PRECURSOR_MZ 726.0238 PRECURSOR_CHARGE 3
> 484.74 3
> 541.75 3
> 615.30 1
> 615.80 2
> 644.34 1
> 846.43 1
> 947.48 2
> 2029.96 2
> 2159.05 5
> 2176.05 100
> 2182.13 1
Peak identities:
484.74 → b9++
541.75 → b10++
615.30 → b11++
644.34 → y6
846.43 → y8
947.48 → y9
2029.96 → b19
2176.05 → precursor
First choice: NGGRPSVYHNFTTTPNNTAK
Certainty: 0.90
Formula: C93H142N30O31; Theoretical neutral mass: 2175.0457 Da; Precursor error: +1.8 ppm; Bond coverage: 6 of 19; From protein: DUF4302 domain-containing protein (SAMN05444388_11094, A0A1M5SQK9); Position in protein: 361-380; Organism: Flavobacterium johnsoniae; Measured neutral mass: 2175.050 Da; Order not fixed by the main ion series: N1-H9, P15-A19

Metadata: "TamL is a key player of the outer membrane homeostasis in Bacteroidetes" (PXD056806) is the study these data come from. Species sampled: Flavobacterium johnsoniae. Enzyme: trypsin. Data acquired on timsTOF Pro.